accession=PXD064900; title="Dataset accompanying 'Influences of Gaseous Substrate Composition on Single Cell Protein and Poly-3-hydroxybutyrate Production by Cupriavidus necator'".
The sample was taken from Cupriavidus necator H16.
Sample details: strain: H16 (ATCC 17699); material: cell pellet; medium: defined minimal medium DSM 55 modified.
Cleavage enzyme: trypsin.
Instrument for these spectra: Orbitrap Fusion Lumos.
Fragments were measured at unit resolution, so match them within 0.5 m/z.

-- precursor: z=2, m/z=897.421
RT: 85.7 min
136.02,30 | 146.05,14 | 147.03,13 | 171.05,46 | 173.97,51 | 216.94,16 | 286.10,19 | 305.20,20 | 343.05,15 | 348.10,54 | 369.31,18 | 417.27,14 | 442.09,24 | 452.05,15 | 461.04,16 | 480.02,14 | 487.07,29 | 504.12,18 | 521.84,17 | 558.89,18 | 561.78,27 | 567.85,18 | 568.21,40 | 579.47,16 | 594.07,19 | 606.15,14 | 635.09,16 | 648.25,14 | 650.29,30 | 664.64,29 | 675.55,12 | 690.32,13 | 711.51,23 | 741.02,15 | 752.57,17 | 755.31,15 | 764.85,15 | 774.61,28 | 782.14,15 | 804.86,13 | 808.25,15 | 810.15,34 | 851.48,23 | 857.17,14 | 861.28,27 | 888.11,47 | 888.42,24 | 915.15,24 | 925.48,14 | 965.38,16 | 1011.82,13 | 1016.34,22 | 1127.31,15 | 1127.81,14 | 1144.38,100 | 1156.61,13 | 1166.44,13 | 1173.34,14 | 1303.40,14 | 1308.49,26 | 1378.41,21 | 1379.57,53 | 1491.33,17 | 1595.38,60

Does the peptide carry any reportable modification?
No modifications to list.

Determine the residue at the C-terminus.
Lysine, K.

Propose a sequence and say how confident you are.
TDAQAYQGAPDDPFVAK - very strong, 99%

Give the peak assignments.
480.02 y9(2+), 1016.34 y10, 1144.38 y11, 1378.41 y13, 216.94 b2, 487.07 b5, 650.29 b6, 1127.31 y11-NH3, 136.02 Y immonium

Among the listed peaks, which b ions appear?
b2, b5 and b6.

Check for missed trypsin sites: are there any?
Missed sites: 0.